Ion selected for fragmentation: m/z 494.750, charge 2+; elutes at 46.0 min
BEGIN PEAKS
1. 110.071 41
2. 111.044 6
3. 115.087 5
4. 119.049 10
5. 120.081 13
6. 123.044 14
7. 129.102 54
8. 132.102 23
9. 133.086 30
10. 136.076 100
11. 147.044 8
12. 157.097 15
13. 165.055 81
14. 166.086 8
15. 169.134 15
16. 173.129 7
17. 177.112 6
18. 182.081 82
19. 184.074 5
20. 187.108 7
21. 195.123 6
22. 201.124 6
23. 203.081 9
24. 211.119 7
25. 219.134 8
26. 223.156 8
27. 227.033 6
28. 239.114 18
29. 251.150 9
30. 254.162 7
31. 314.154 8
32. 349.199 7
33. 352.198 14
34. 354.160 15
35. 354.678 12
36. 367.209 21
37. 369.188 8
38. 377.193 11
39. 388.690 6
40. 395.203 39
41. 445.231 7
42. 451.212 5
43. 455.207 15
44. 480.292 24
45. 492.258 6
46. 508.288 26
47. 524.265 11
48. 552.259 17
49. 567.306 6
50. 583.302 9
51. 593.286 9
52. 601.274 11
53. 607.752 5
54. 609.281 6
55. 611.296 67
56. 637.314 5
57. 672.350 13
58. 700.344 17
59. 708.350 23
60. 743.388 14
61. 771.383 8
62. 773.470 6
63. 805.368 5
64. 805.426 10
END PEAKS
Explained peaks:
136.076	Y immonium
182.081	y1
611.296	b6
129.102	a2
110.071	H immonium
395.203	b4
508.288	b5
480.292	a5
708.350	b7
367.209	a4
239.114	TH internal
455.207	THIC internal
157.097	b2
354.160	HIC internal
352.198	THI internal
354.678	b7^2
377.193	b4-H2O
583.302	a6
251.150	HI internal
593.286	b6-H2O
314.154	ICP internal
223.156	HI-CO internal
211.119	TH-CO internal
173.129	VT-CO internal
201.124	VT internal
451.212	HICP internal
Putative peptide: GVTHICPVY (0.99)
Elemental formula: C45H69N11O12S
Monoisotopic mass: 987.4848 Da
Intensity explained: 60%
Cleavages seen: 6 of 8
Source protein: Actin-related protein 2 (ACTR2, P61160)
Observed mass: 987.485 Da
Order not shown by the fragments: G1-V2, T3-H4

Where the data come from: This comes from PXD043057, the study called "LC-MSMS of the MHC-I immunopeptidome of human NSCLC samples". Taxonomy: Homo sapiens. Experimental condition: material: lung tumor tissue; clinical group: non-small cell lung carcinoma; extract: MHC class I immunoprecipitation (W6/32), eluted peptides. These are peptides measured without any protease digest. Recorded on orbitrap.